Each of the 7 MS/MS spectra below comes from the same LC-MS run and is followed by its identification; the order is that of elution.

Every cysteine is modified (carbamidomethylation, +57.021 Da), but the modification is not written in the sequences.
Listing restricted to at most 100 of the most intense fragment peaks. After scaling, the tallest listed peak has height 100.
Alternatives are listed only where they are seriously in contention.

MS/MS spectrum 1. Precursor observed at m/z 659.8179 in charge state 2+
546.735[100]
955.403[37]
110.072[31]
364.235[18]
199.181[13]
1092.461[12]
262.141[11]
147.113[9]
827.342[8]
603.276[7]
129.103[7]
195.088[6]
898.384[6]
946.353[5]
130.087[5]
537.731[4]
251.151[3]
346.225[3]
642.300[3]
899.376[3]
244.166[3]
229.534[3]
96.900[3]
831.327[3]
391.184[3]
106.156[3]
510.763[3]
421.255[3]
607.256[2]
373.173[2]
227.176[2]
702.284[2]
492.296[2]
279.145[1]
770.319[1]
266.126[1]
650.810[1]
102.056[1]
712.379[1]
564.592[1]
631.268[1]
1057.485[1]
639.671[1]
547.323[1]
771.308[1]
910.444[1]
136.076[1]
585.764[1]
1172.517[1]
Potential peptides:
#1 IIHGAGYSEEDK | 99%
Matched intensity: 89%
Protein match: Guanine nucleotide-binding protein subunit alpha-11 (Gna11, P21278)
Annotated peaks: [(147.11, "y1"), (262.14, "y2"), (391.18, "y3"), (607.26, "y5"), (770.32, "y6"), (827.34, "y7"), (898.38, "y8"), (955.40, "y9"), (1092.46, "y10"), (546.74, "y10^2"), (603.28, "y11^2"), (227.18, "b2"), (364.24, "b3"), (421.26, "b4"), (492.30, "b5"), (712.38, "b7"), (1057.49, "b10"), (1172.52, "b11"), (129.10, "y1-H2O"), (130.09, "y1-NH3"), (373.17, "y3-H2O"), (537.73, "y10-H2O^2"), (346.23, "b3-H2O"), (910.44, "b9-H2O"), (199.18, "a2"), (650.81, "precursor-H2O^2"), (195.09, "int(HG)"), (251.15, "int(IH)"), (266.13, "int(HGA)"), (102.06, "imm. E"), (110.07, "imm. H"), (136.08, "imm. Y")]

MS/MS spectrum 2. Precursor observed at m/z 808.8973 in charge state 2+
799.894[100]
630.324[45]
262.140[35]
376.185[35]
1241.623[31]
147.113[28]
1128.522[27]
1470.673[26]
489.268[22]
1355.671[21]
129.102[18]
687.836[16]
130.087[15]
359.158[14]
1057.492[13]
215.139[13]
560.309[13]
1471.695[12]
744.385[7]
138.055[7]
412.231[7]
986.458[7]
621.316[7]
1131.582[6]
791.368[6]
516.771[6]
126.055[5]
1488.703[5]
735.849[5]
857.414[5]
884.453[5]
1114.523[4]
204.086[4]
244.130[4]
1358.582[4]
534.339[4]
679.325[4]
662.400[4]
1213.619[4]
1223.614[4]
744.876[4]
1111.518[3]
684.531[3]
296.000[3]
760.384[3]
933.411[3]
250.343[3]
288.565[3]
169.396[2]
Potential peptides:
#1 ELDQSQREAALNDK | 99%
Matched intensity: 85%
Protein match: Na(+)/H(+) exchange regulatory cofactor NHE-RF3 (Pdzk1, Q9JIL4)
Annotated peaks: [(147.11, "y1"), (262.14, "y2"), (376.19, "y3"), (489.27, "y4"), (560.31, "y5"), (760.38, "y7"), (1131.58, "y10"), (630.32, "y11^2"), (687.84, "y12^2"), (744.39, "y13^2"), (857.41, "b7"), (986.46, "b8"), (1057.49, "b9"), (1128.52, "b10"), (1241.62, "b11"), (621.32, "b11^2"), (1355.67, "b12"), (1470.67, "b13"), (735.85, "b13^2"), (129.10, "y1-H2O"), (130.09, "y1-NH3"), (244.13, "y2-H2O"), (359.16, "y3-NH3"), (679.33, "y12-NH3^2"), (1111.52, "b10-NH3"), (1223.61, "b11-H2O"), (215.14, "a2"), (1213.62, "a11"), (799.89, "precursor-H2O^2")]

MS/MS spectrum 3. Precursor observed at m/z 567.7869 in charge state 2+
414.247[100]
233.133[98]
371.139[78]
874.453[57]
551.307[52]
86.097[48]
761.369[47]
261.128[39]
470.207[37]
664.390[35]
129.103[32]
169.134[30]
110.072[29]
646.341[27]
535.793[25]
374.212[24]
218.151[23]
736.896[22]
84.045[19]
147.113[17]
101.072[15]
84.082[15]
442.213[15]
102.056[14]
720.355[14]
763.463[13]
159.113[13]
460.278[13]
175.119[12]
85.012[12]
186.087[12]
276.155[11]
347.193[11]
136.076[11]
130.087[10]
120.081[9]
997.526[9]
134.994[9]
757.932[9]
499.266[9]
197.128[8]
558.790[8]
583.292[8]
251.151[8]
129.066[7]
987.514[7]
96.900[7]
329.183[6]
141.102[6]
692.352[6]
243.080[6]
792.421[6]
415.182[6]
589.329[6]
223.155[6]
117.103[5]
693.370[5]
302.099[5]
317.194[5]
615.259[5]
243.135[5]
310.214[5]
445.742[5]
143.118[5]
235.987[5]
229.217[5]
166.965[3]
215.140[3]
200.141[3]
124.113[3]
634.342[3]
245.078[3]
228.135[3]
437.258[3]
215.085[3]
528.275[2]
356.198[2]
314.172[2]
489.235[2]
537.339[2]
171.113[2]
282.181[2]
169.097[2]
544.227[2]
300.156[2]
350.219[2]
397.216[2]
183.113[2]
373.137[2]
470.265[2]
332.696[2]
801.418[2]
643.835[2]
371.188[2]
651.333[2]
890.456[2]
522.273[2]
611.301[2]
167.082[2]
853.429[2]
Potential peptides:
#1 M(ox)LLDGEIEAK | 90%
Matched intensity: 44%
Protein match: Alpha-aminoadipic semialdehyde synthase, mitochondrial (Aass, Q99K67)
Annotated peaks: [(147.11, "y1"), (218.15, "y2"), (347.19, "y3"), (460.28, "y4"), (646.34, "y6"), (761.37, "y7"), (874.45, "y8"), (261.13, "b2"), (374.21, "b3"), (489.24, "b4"), (129.10, "y1-H2O"), (130.09, "y1-NH3"), (200.14, "y2-H2O"), (329.18, "y3-H2O"), (197.13, "b2-CH4SO"), (310.21, "b3-CH4SO"), (356.20, "b3-H2O"), (611.30, "b6-CH4SO"), (853.43, "b8-CH4SO"), (233.13, "a2"), (535.79, "precursor-CH4SO^2"), (558.79, "precursor-H2O^2"), (300.16, "int(GEI)"), (302.10, "int(DGE)"), (314.17, "int(IEA)"), (415.18, "int(LDGE)"), (84.05, "imm. E-H2O"), (84.08, "imm. K-NH3"), (86.10, "imm. L/I"), (102.06, "imm. E")]

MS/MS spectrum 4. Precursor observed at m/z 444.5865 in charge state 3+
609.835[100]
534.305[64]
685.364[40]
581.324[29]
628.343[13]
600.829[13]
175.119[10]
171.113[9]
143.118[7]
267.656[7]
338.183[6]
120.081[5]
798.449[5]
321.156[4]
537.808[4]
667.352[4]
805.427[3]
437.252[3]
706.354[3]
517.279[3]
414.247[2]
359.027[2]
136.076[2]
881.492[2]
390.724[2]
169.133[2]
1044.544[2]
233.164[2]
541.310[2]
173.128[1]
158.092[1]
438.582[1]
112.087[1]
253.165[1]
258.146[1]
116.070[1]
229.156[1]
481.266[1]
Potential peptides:
#1 LGSLRVGDPVYR | 99%
Matched intensity: 78%
Protein match: Mitochondrial amidoxime reducing component 2 (Mtarc2, Q922Q1)
Annotated peaks: [(175.12, "y1"), (338.18, "y2"), (437.25, "y3"), (534.31, "y4"), (267.66, "y4^2"), (706.35, "y6"), (805.43, "y7"), (481.27, "y8^2"), (537.81, "y9^2"), (581.32, "y10^2"), (609.84, "y11^2"), (171.11, "b2"), (258.15, "b3"), (798.45, "b8"), (158.09, "y1-NH3"), (321.16, "y2-NH3"), (517.28, "y4-NH3"), (600.83, "y11-H2O^2"), (390.72, "b8-H2O^2"), (143.12, "a2"), (438.58, "precursor-H2O^3"), (414.25, "int(GSLR)"), (112.09, "imm. R-NH3"), (136.08, "imm. Y")]

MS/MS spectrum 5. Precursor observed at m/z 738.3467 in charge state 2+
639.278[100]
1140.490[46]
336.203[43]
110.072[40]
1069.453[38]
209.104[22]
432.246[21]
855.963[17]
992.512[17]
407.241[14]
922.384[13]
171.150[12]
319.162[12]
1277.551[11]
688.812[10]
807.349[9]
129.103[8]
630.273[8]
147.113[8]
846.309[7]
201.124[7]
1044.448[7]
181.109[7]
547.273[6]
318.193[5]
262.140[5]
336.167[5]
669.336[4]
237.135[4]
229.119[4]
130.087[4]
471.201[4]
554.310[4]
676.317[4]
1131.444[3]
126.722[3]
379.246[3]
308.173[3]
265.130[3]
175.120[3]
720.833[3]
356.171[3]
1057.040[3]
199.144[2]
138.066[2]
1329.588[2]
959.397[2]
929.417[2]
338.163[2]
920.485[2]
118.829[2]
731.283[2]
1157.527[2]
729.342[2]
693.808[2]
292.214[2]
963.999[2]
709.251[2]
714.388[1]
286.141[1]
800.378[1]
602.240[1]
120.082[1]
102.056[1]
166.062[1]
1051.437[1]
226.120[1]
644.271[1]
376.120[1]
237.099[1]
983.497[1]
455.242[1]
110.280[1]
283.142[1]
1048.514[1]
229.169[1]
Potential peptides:
#1 VVHAFDMEDLGDK | 99%
Matched intensity: 84%
Protein match: CDGSH iron-sulfur domain-containing protein 1 (Cisd1, Q91WS0)
Annotated peaks: [(147.11, "y1"), (262.14, "y2"), (319.16, "y3"), (432.25, "y4"), (547.27, "y5"), (676.32, "y6"), (807.35, "y7"), (922.38, "y8"), (1069.45, "y9"), (1140.49, "y10"), (1277.55, "y11"), (639.28, "y11^2"), (688.81, "y12^2"), (199.14, "b2"), (336.20, "b3"), (407.24, "b4"), (554.31, "b5"), (669.34, "b6"), (800.38, "b7"), (929.42, "b8"), (1044.45, "b9"), (1157.53, "b10"), (1329.59, "b12"), (129.10, "y1-H2O"), (130.09, "y1-NH3"), (1051.44, "y9-H2O"), (630.27, "y11-H2O^2"), (318.19, "b3-H2O"), (171.15, "a2"), (379.25, "a4"), (729.34, "precursor-H2O^2"), (181.11, "int(HA-CO)"), (201.12, "int(DL-CO)"), (209.10, "int(HA)"), (229.12, "int(DL)"), (237.14, "int(VH)"), (286.14, "int(DLG)"), (308.17, "int(VHA)"), (356.17, "int(HAF)"), (376.12, "int(DME)"), (455.24, "int(VHAF)"), (471.20, "int(HAFD)"), (102.06, "imm. E"), (110.07, "imm. H"), (120.08, "imm. F")]

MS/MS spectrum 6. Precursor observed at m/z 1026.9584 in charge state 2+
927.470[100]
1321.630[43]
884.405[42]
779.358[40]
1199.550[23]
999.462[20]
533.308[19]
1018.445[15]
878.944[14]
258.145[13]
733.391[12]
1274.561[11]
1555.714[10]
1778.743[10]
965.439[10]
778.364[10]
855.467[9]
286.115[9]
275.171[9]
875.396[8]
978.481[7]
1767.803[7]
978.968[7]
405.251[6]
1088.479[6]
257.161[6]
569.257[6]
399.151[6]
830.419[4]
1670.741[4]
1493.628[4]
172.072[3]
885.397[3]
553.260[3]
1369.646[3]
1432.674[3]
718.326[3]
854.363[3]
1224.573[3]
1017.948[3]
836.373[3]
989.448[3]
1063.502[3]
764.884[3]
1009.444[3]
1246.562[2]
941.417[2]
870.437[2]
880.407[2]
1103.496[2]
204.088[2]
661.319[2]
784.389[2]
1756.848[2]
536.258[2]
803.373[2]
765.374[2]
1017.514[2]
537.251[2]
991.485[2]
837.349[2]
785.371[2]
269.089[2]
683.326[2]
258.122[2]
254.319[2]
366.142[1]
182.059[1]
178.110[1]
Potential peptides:
#1 NGNPNGEGLPHWPEYDQK selected as M+1 | 90%
Matched intensity: 30%
Annotated peaks: [(275.17, "y2"), (553.26, "y4"), (779.36, "y6"), (965.44, "y7"), (1199.55, "y9"), (1369.65, "y11"), (1555.71, "y13"), (778.36, "y13^2"), (172.07, "b2"), (286.12, "b3"), (257.16, "y2-H2O"), (258.15, "y2-NH3"), (875.40, "y15-NH3^2"), (269.09, "b3-NH3"), (366.14, "b4-NH3"), (258.12, "a3"), (1017.95, "precursor-NH3^2"), (1018.45, "precursor-NH3^2 M+1")]
Probable co-eluting peptide: EAPPPLQPPQPPSPTEDEK/2 at m/z 1027.51, with y6 718.33, b7 733.39, y9 999.46, y11 1224.57, y12 1321.63

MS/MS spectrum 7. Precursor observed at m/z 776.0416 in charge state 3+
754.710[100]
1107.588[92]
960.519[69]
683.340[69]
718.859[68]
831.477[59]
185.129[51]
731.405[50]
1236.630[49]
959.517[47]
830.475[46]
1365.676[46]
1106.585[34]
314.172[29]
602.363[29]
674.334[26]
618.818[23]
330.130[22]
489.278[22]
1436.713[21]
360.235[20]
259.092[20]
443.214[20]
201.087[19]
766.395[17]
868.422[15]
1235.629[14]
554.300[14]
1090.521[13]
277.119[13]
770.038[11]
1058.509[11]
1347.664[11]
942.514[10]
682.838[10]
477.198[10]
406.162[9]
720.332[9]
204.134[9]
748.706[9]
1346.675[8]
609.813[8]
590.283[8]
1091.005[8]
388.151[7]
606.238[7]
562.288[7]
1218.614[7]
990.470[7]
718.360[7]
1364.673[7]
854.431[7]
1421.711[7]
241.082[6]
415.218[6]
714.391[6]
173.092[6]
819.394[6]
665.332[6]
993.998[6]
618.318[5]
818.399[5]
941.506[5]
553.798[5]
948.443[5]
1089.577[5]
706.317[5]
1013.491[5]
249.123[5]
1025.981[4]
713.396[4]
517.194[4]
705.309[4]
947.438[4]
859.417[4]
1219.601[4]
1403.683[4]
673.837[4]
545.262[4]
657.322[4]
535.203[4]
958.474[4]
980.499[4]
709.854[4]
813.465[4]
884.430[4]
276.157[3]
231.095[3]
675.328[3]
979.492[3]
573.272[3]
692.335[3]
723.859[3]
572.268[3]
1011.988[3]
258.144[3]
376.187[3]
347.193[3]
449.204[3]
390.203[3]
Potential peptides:
#1 EALIDRGEEFAGRGSFPM(ox)AEK | 90%
Matched intensity: 17%
Protein match: Cytochrome P450 2C29 (Cyp2c29, Q64458)
Annotated peaks: [(276.16, "y2"), (347.19, "y3"), (657.32, "y12^2"), (201.09, "b2"), (314.17, "b3"), (1013.49, "b9"), (868.42, "b16^2"), (990.47, "b18^2"), (1025.98, "b19^2"), (1090.52, "b20^2"), (258.14, "y2-H2O"), (477.20, "y4-NH3"), (573.27, "y5-H2O"), (720.33, "y6-H2O"), (572.27, "b10-NH3^2"), (859.42, "b16-H2O^2"), (173.09, "a2"), (754.71, "precursor-CH4SO^3"), (770.04, "precursor-H2O^3")]
Probable co-eluting peptide: IAEEFEVELERGK/2 at m/z 774.90, with b2 185.13, y2 204.13, y3 360.24, b4 443.21, y4 489.28, b5 590.28, y5 602.36, y6 731.41, b7 818.40, y7 830.48, b8 947.44, y8 959.52, y9 1106.59, y10 1235.63, y11 1364.67

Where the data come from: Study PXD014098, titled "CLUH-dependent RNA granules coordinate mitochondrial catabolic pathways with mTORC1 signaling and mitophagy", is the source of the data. The sample was prepared from Mus musculus. Conditions of this sample: material: primary hepatocytes; genotype: liver-specific Cluh knockout. The peptides result from digestion with trypsin. The measurements used Q Exactive as the mass spectrometer and HCD for fragmentation.